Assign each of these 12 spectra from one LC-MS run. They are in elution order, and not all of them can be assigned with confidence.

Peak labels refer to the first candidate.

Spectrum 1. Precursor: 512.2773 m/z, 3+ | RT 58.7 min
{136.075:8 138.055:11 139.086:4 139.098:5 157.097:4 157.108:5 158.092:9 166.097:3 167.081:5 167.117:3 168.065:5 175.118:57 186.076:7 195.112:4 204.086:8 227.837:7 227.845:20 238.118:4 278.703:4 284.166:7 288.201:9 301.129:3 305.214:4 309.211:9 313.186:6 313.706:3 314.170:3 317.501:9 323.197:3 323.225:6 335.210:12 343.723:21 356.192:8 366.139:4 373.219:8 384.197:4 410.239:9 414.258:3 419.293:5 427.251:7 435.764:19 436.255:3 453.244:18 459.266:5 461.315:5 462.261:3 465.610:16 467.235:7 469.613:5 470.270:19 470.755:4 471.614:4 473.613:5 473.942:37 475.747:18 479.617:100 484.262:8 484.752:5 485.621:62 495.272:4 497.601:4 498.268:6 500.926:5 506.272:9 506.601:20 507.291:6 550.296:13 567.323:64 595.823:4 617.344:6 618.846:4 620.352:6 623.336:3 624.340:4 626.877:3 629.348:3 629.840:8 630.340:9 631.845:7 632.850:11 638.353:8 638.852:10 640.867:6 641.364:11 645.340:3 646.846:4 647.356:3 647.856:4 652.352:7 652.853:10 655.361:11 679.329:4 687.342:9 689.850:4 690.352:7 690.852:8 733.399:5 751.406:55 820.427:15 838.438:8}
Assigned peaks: 175.118 is y1 | 373.219 is y3 | 470.270 is y4 | 567.323 is y5 | 284.166 is y5^2 | 751.406 is y7 | 461.315 is b1 | 309.211 is b2^2 | 484.752 is b5^2 | 157.108 is y1-H2O | 158.092 is y1-NH3 | 356.192 is y3-NH3 | 453.244 is y4-NH3 | 550.296 is y5-NH3 | 733.399 is y7-H2O | 820.427 is y8-H3PO4 | 343.723 is b3-H3PO4^2 | 384.197 is b3-NH3^2 | 435.764 is b5-H3PO4^2 | 475.747 is b5-H2O^2 | 479.617 is precursor-H3PO4^3 | 506.272 is precursor-H2O^3 | 506.601 is precursor-NH3^3 | 167.117 is int(PP-CO) | 195.112 is int(PP) | 305.214 is whole tag
Likeliest peptide: (+304.21)-RRS(+79.97)PSPPPTR, high
Matched intensity: 48%
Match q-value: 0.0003
Measured neutral mass: 1533.810 Da

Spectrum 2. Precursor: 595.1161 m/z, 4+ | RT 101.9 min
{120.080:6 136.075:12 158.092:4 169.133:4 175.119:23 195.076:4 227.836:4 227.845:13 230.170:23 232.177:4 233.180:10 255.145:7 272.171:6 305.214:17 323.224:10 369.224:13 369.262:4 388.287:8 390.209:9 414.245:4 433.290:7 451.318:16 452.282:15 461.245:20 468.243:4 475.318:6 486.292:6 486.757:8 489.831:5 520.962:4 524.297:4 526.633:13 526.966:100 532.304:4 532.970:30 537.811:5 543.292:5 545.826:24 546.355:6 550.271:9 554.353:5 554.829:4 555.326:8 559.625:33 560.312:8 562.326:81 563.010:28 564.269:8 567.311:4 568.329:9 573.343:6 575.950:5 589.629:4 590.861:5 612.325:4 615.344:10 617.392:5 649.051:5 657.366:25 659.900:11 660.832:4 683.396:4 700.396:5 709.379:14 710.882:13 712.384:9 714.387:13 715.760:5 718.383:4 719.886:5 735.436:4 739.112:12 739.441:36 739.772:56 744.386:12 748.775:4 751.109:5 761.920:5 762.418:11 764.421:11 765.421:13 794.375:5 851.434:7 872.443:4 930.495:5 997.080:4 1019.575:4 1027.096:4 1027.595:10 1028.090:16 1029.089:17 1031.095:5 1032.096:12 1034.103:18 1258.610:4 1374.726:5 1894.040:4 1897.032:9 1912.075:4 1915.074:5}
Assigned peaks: 451.318 is y1 | 700.396 is y6^2 | 369.262 is b1^2 | 433.290 is b2^2 | 489.831 is b3^2 | 554.353 is b4^2 | 683.396 is b6^2 | 590.861 is precursor-NH3^4 | 305.214 is whole tag
Likeliest peptide: (+304.21)-K(+304.21)QLEEEEK(+304.21)K(+304.21), fairly high
Matched intensity: 6%
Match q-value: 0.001
Measured neutral mass: 2376.435 Da

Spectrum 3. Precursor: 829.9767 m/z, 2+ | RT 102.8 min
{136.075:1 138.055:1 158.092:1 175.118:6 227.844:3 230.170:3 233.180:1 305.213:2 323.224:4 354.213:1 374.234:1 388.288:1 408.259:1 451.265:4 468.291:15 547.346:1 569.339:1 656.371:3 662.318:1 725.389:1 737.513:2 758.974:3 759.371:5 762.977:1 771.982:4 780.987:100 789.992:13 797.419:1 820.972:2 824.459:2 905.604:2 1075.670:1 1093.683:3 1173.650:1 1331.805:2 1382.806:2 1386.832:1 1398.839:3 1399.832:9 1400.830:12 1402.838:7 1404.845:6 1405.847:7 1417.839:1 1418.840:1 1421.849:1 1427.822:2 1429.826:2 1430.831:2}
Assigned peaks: 175.118 is y1 | 468.291 is y4 | 569.339 is y5 | 656.371 is y6 | 737.513 is b1 | 158.092 is y1-NH3 | 354.213 is y3-NH3 | 451.265 is y4-NH3 | 725.389 is y7-H3PO4 | 824.459 is y8-H3PO4 | 905.604 is b3-H3PO4 | 1093.683 is b5-H3PO4 | 1173.650 is b5-H2O | 547.346 is b5-H3PO4^2 | 780.987 is precursor-H3PO4^2 | 820.972 is precursor-H2O^2 | 305.213 is whole tag
Likeliest peptide: (+304.21)-K(+304.21)VS(+79.97)STPPVR, high
Matched intensity: 58%
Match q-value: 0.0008
Measured neutral mass: 1657.939 Da

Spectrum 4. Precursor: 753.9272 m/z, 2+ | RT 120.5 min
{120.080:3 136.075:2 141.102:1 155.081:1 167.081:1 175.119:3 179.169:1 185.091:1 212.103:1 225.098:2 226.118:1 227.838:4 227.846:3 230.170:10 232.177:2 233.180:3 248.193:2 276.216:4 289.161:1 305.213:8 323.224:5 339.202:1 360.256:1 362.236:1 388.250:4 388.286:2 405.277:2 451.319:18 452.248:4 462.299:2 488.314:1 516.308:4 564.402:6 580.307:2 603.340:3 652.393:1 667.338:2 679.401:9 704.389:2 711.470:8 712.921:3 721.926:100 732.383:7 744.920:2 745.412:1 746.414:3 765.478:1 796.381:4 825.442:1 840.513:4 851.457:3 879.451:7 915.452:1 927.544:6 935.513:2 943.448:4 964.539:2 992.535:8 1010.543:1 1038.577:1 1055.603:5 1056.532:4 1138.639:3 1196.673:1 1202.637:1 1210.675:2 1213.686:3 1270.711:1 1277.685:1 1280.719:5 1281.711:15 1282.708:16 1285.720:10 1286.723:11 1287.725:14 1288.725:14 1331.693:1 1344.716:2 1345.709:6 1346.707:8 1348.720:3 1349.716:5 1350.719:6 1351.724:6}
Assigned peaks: 451.319 is y1 | 564.402 is y2 | 711.470 is y3 | 840.513 is y4 | 927.544 is y5 | 1055.603 is y6 | 452.248 is b1 | 580.307 is b2 | 667.338 is b3 | 796.381 is b4 | 943.448 is b5 | 1056.532 is b6 | 1038.577 is y6-NH3 | 516.308 is b2-CH4SO | 603.340 is b3-CH4SO | 732.383 is b4-CH4SO | 879.451 is b5-CH4SO | 992.535 is b6-CH4SO | 915.452 is a5 | 721.926 is precursor-CH4SO^2 | 744.920 is precursor-H2O^2 | 745.412 is precursor-NH3^2 | 120.080 is Imm-F | 305.213 is whole tag
Likeliest peptide: (+304.21)-M(+15.99)QSEFIK(+304.21), high
Matched intensity: 49%
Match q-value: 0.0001
Measured neutral mass: 1505.840 Da

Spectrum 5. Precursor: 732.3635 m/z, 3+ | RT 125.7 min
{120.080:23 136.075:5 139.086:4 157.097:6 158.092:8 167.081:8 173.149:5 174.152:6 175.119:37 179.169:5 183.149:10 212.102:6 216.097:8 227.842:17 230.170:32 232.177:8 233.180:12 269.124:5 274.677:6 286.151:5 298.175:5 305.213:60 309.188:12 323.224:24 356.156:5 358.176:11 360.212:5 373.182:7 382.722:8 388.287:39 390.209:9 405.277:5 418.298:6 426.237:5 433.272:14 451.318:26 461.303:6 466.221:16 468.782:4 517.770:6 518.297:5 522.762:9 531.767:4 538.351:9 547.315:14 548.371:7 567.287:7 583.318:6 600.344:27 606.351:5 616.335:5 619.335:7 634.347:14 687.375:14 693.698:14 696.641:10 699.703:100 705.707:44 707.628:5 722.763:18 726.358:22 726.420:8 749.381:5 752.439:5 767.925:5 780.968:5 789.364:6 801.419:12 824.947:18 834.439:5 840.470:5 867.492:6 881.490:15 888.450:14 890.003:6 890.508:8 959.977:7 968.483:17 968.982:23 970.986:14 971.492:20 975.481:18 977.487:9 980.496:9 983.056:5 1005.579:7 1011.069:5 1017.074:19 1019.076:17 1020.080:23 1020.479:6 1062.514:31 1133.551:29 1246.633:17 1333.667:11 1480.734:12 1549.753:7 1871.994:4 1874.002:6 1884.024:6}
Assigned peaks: 175.119 is y1 | 390.209 is y3 | 600.344 is y5 | 687.375 is y6 | 801.419 is y7 | 888.450 is y8 | 975.481 is y9 | 1246.633 is y12 | 1333.667 is y13 | 1480.734 is y14 | 274.677 is b2^2 | 358.176 is b3^2 | 531.767 is b6^2 | 567.287 is b7^2 | 158.092 is y1-NH3 | 286.151 is y2-NH3 | 373.182 is y3-NH3 | 583.318 is y5-NH3 | 1549.753 is y15-H3PO4 | 309.188 is b3-H3PO4^2 | 382.722 is b4-H3PO4^2 | 426.237 is b5-H3PO4^2 | 466.221 is b5-H2O^2 | 522.762 is b6-H2O^2 | 518.297 is b7-H3PO4^2 | 749.381 is b12-H3PO4^2 | 789.364 is b12-H2O^2 | 699.703 is precursor-H3PO4^3 | 726.358 is precursor-H2O^3 | 298.175 is int(SPI) | 120.080 is Imm-F | 305.213 is whole tag
Likeliest peptide: (+304.21)-SRS(+79.97)FSLASSSNSPISQR, fairly high or (+304.21)-S(+79.97)RSFSLASSSNSPISQR, very low
The fragments leave the site open.
Matched intensity: 40%
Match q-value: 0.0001
Measured neutral mass: 2194.069 Da

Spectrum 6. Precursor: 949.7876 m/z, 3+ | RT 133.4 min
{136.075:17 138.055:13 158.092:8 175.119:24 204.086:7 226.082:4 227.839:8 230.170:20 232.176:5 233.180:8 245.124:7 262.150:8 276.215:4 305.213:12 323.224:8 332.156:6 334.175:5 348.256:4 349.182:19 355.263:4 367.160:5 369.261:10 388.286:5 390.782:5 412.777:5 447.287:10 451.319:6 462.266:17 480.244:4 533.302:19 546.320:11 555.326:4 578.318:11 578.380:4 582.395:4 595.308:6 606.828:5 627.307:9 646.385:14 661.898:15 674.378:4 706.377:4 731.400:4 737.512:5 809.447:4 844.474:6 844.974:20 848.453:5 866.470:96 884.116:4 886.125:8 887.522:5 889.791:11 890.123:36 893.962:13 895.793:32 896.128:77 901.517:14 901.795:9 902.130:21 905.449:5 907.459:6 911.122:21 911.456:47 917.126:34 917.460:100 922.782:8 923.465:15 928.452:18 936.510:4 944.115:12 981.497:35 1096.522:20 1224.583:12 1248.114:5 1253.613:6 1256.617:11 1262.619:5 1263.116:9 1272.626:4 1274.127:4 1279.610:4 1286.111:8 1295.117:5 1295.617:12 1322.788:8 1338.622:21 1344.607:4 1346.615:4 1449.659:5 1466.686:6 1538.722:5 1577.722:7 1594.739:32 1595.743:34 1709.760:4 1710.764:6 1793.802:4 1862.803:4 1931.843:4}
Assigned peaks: 175.119 is y1 | 262.150 is y2 | 349.182 is y3 | 462.266 is y4 | 533.302 is y5 | 646.385 is y6 | 809.447 is y7 | 866.470 is y8 | 981.497 is y9 | 1096.522 is y10 | 1224.583 is y11 | 1338.622 is y12 | 1466.686 is y13 | 1594.739 is y15 | 1709.760 is y16 | 737.512 is b1 | 369.261 is b1^2 | 412.777 is b2^2 | 1253.613 is b5 | 627.307 is b5^2 | 158.092 is y1-NH3 | 245.124 is y2-NH3 | 332.156 is y3-NH3 | 848.453 is y8-H2O | 1449.659 is y13-NH3 | 1577.722 is y15-NH3 | 447.287 is b3-H3PO4^2 | 578.318 is b5-H3PO4^2 | 606.828 is b6-H3PO4^2 | 706.377 is b8-H3PO4^2 | 917.126 is precursor-H3PO4^3 | 928.452 is precursor-CH4SO^3 | 944.115 is precursor-NH3^3 | 334.175 is int(GYL) | 136.075 is Imm-Y | 305.213 is whole tag | 917.460 is precursor-H3PO4^3+i | 1595.743 is y15+i | 1710.764 is y16+i
Likeliest peptide: (+304.21)-K(+304.21)SS(+79.97)M(+15.99)DGAQNQDDGYLALSSR, fairly high or (+304.21)-K(+304.21)S(+79.97)SM(+15.99)DGAQNQDDGYLALSSR, very low
The fragments leave the site open.
Matched intensity: 52%
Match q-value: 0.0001
Measured neutral mass: 2846.341 Da

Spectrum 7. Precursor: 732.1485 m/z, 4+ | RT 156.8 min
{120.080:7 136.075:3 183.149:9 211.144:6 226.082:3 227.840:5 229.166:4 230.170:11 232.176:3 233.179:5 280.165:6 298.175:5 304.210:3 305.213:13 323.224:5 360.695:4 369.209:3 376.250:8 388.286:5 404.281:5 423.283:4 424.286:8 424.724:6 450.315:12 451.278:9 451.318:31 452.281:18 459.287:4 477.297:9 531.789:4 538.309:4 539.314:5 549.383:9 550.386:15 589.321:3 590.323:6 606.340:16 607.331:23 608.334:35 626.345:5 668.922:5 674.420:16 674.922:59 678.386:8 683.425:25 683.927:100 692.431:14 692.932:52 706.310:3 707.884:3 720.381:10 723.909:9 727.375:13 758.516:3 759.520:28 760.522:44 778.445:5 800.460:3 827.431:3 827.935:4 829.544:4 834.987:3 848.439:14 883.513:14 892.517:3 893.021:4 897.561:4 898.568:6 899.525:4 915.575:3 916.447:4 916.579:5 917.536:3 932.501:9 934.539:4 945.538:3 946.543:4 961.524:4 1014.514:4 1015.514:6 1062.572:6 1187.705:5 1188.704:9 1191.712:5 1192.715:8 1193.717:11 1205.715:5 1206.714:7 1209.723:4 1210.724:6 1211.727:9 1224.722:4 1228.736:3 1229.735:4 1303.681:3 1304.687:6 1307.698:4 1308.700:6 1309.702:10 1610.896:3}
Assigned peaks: 451.318 is y1 | 727.375 is y10^2 | 827.431 is y12^2 | 932.501 is y14^2 | 376.250 is b1 | 477.297 is b2 | 606.340 is b3 | 720.381 is b4 | 848.439 is b5 | 961.524 is b6 | 1062.572 is b7 | 678.386 is y10-H3PO4^2 | 778.445 is y12-H3PO4^2 | 834.987 is y13-H3PO4^2 | 883.513 is y14-H3PO4^2 | 459.287 is b2-H2O | 305.213 is whole tag | 827.935 is y12^2+i
Likeliest peptide: (+304.21)-ATENQLTPLSLPPRNSLGNS(+79.97)K(+304.21), medium or (+304.21)-ATENQLTPLSLPPRNS(+79.97)LGNSK(+304.21), very low
The fragments leave the site open.
Measured neutral mass: 2924.565 Da

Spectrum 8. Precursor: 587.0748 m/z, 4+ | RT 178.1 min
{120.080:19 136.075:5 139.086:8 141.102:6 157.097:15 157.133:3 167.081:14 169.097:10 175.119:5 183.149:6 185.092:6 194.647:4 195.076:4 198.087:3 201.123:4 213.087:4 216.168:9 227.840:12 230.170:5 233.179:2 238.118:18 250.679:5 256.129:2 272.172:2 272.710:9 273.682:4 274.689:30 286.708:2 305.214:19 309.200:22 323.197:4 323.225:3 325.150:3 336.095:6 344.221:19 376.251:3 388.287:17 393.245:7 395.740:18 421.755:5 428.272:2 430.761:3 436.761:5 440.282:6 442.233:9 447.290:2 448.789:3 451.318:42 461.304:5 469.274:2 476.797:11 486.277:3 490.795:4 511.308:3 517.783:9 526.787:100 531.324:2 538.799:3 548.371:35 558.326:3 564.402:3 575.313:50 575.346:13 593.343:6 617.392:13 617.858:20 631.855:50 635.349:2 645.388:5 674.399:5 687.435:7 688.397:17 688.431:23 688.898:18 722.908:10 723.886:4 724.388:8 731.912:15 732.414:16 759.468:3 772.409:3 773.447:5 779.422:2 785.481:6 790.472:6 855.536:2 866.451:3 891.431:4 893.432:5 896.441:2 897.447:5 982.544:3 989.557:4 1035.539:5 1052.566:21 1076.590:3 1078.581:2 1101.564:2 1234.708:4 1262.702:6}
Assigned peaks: 451.318 is y1 | 548.371 is y2 | 274.689 is y2^2 | 442.233 is y5^2 | 790.472 is b4 | 395.740 is b4^2 | 469.274 is b5^2 | 1052.566 is b6 | 526.787 is b6^2 | 575.313 is b7^2 | 1262.702 is b8 | 631.855 is b8^2 | 688.397 is b9^2 | 731.912 is b10^2 | 617.392 is y3-H3PO4 | 309.200 is y3-H3PO4^2 | 688.431 is y4-H3PO4 | 785.481 is y5-H3PO4 | 393.245 is y5-H3PO4^2 | 436.761 is y6-H3PO4^2 | 773.447 is b4-NH3 | 1035.539 is b6-NH3 | 517.783 is b6-H2O^2 | 722.908 is b10-H2O^2 | 1234.708 is a8 | 141.102 is int(PA-CO) | 157.097 is int(SP-CO) | 167.081 is int(SP-H2O) | 169.097 is int(PA) | 185.092 is int(SP) | 201.123 is int(LS) | 213.087 is int(DP) | 238.118 is int(SPA-H2O) | 256.129 is int(SPA) | 336.095 is int(PAS(+79.97)) | 120.080 is Imm-F | 305.214 is whole tag | 688.898 is b9^2+i | 732.414 is b10^2+i
Likeliest peptide: (+304.21)-RTLDFDPLLSPAS(+79.97)PK(+304.21), high
Matched intensity: 68%
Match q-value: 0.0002
Measured neutral mass: 2344.270 Da

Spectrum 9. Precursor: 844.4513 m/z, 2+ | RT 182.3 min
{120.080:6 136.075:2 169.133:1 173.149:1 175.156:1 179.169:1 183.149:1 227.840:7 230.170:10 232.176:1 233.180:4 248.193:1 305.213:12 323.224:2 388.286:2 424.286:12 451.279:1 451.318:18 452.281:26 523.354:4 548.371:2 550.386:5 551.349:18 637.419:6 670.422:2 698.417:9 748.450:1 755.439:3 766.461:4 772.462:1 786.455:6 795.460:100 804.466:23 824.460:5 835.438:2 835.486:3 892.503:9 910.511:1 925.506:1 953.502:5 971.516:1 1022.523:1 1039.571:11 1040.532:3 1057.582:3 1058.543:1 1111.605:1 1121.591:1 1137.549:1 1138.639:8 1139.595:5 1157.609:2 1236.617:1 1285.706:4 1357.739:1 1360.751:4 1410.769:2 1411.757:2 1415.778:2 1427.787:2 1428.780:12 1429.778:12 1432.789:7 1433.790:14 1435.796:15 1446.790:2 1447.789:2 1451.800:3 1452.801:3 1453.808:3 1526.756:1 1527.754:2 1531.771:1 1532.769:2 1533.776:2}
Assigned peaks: 451.318 is y1 | 550.386 is y2 | 637.419 is y3 | 766.461 is y4 | 1137.549 is y7 | 1236.617 is y8 | 452.281 is b1 | 551.349 is b2 | 698.417 is b3 | 755.439 is b4 | 748.450 is y4-H2O | 835.486 is y5-H3PO4 | 892.503 is y6-H3PO4 | 1039.571 is y7-H3PO4 | 1138.639 is y8-H3PO4 | 824.460 is b5-H3PO4 | 953.502 is b6-H3PO4 | 1040.532 is b7-H3PO4 | 1139.595 is b8-H3PO4 | 424.286 is a1 | 523.354 is a2 | 670.422 is a3 | 795.460 is precursor-H3PO4^2 | 835.438 is precursor-H2O^2 | 120.080 is Imm-F | 305.213 is whole tag
Likeliest peptide: (+304.21)-FVFGS(+79.97)ESVK(+304.21), high
Matched intensity: 61%
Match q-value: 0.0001
Measured neutral mass: 1686.888 Da

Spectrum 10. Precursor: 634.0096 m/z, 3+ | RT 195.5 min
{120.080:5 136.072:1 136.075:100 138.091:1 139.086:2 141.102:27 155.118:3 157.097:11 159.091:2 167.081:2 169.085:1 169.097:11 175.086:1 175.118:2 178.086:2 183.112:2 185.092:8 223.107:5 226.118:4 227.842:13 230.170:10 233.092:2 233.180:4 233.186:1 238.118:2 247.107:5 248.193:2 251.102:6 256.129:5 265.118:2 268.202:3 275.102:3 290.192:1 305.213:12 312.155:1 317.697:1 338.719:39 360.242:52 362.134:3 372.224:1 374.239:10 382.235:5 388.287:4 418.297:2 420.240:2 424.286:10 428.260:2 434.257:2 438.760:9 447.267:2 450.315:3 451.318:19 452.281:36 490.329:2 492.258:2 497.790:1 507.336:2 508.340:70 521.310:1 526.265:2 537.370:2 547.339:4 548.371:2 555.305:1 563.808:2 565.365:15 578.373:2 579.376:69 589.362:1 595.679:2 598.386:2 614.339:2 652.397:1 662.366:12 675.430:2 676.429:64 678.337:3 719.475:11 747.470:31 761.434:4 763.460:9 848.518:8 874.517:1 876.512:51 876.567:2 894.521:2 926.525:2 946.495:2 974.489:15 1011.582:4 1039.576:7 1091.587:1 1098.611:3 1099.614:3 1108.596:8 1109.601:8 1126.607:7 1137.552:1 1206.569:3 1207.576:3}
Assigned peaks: 451.318 is y1 | 508.340 is y2 | 579.376 is y3 | 290.192 is y3^2 | 676.429 is y4 | 338.719 is y4^2 | 763.460 is y5 | 382.235 is y5^2 | 926.525 is y6 | 452.281 is b1 | 565.365 is b2 | 974.489 is b5 | 1137.552 is b6 | 490.329 is y2-H2O | 747.470 is b4-H3PO4 | 876.512 is b5-H3PO4 | 1039.576 is b6-H3PO4 | 1126.607 is b7-H3PO4 | 1206.569 is b7-H2O | 424.286 is a1 | 537.370 is a2 | 946.495 is a5 | 141.102 is int(PA-CO) | 157.097 is int(SP-CO) | 167.081 is int(SP-H2O) | 169.097 is int(PA) | 185.092 is int(SP) | 223.107 is int(YS-CO) | 226.118 is int(PAG) | 233.092 is int(YS-H2O) | 238.118 is int(SPA-H2O) | 251.102 is int(YS) | 256.129 is int(SPA) | 120.080 is Imm-F | 136.075 is Imm-Y | 305.213 is whole tag | 1207.576 is b7-H2O+i
Likeliest peptide: (+304.21)-FLS(+79.97)LEYSPAGK(+304.21), high
Matched intensity: 72%
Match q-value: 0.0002
Measured neutral mass: 1899.007 Da

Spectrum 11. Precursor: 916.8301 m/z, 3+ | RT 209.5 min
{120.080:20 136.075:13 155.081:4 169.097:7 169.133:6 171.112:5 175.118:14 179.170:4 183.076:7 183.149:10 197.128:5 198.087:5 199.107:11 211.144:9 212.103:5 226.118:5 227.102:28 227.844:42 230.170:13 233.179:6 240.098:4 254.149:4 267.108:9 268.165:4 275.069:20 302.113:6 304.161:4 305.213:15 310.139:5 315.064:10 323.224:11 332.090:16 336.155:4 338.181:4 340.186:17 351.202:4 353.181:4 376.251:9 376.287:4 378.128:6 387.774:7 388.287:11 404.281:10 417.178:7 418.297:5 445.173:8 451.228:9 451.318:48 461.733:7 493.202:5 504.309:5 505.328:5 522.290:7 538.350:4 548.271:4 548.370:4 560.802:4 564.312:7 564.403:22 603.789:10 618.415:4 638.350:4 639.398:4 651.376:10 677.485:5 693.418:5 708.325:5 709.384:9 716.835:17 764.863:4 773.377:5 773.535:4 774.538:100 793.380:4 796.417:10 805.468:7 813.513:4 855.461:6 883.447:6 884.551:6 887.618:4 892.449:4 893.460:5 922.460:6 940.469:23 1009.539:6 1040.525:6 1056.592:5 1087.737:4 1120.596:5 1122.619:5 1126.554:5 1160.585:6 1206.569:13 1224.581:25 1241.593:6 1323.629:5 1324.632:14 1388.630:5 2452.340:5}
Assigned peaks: 451.318 is y1 | 564.403 is y2 | 677.485 is y3 | 774.538 is y4 | 387.774 is y4^2 | 887.618 is y5 | 1087.737 is y7 | 404.281 is b1 | 638.350 is b3 | 709.384 is b4 | 796.417 is b5 | 883.447 is b6 | 940.469 is b7 | 922.460 is b7-H2O | 1224.581 is b10-H3PO4 | 376.287 is a1 | 340.186 is int(PEL) | 305.213 is whole tag
Likeliest peptide: (+304.21)-VSM(+15.99)ASSGSS(+79.97)QPELVTIPLIK(+304.21), low or (+304.21)-VSM(+15.99)ASSGS(+79.97)SQPELVTIPLIK(+304.21), low
The fragments leave the site open.
Measured neutral mass: 2747.468 Da

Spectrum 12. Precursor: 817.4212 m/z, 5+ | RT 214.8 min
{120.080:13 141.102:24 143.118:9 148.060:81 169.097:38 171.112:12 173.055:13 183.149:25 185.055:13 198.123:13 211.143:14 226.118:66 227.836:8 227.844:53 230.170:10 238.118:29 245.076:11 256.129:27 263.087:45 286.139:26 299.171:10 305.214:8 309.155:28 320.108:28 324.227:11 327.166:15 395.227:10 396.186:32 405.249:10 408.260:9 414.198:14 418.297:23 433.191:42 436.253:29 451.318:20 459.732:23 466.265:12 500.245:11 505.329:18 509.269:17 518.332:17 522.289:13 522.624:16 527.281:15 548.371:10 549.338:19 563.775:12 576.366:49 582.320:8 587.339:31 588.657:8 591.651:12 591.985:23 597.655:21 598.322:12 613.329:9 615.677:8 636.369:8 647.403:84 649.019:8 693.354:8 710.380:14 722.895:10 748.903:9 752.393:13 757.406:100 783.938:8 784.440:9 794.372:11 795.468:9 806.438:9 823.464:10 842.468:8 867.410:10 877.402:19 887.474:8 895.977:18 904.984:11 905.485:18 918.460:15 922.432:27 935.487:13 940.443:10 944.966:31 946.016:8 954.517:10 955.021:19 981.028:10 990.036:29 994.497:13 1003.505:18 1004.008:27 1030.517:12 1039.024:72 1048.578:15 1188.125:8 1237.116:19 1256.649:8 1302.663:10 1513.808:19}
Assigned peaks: 148.060 is y1 | 263.087 is y2 | 320.108 is y3 | 433.191 is y4 | 418.297 is b1 | 505.329 is b2 | 576.366 is b3 | 647.403 is b4 | 587.339 is b8^2 | 722.895 is b11^2 | 1003.505 is b16^2 | 1039.024 is b17^2 | 245.076 is y2-H2O | 1513.808 is b12-H3PO4 | 757.406 is b12-H3PO4^2 | 904.984 is b15-H3PO4^2 | 944.966 is b15-H2O^2 | 954.517 is b16-H3PO4^2 | 994.497 is b16-H2O^2 | 990.036 is b17-H3PO4^2 | 1030.517 is b17-NH3^2 | 1237.116 is b22-NH3^2 | 548.371 is a3 | 238.118 is int(PAS-H2O) | 256.129 is int(PAS) | 286.139 is int(LGD) | 299.171 is int(QGI) | 324.227 is int(PIL) | 327.166 is int(SAAP) | 395.227 is int(PPTV) | 414.198 is int(PASAS) | 436.253 is int(LPQP) | 466.265 is int(PPTVA) | 527.281 is int(PASASL) | 549.338 is int(PQPIL) | 636.369 is int(PQPILS) | 305.214 is whole tag | 905.485 is b15-H3PO4^2+i | 955.021 is b16-H3PO4^2+i | 1004.008 is b16^2+i
Likeliest peptide: (+304.21)-LSAAPC(+57.02)IRPSSS(+79.97)PPTVAPASASLPQPILSNQGILGDE, medium or (+304.21)-LSAAPC(+57.02)IRPSS(+79.97)SPPTVAPASASLPQPILSNQGILGDE, very low
The fragments leave the site open.
Measured neutral mass: 4082.070 Da

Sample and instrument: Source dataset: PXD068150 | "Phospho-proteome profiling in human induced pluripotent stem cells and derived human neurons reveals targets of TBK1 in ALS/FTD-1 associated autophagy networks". Sample from Homo sapiens. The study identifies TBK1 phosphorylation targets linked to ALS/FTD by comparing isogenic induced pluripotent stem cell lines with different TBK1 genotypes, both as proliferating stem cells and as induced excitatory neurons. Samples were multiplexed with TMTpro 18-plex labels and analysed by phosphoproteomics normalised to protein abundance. Experimental condition: method: TMTpro 18-plex, Orbitrap HCD MS2. Proteins were subjected to digestion with trypsin. The fragmentation method was HCD.